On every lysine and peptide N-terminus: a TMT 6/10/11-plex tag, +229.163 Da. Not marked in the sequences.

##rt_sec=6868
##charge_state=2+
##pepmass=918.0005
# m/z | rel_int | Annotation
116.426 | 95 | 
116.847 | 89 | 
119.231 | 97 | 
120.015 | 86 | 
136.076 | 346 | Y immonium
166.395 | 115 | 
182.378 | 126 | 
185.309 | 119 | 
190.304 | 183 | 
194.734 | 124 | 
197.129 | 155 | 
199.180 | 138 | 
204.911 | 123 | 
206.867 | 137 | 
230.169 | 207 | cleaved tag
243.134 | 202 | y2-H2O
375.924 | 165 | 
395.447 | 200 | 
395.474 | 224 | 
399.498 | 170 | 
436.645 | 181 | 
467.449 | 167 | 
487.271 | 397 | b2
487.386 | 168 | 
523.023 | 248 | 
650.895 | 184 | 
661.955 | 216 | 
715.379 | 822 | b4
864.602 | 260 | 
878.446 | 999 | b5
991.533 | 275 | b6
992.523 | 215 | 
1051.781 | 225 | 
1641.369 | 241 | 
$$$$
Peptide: QEIDYLLELIDEI
Match probability: 90%
Modifications: only the fixed ones
Molecular formula: C81[13C]4H136N15[15N]O28
Theoretical neutral mass: 1833.9815 Da
Precursor neutral mass: 1833.986 Da
Residues the ladder does not order: Q1-E2, I3-D4, L7-I13

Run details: The specimen is from Lathyrus oleraceus subsp. oleraceus. Sample conditions: material: seed protein isolate. Protease for the digest: trypsin. MS2 spectra: HCD, acquired on Q Exactive.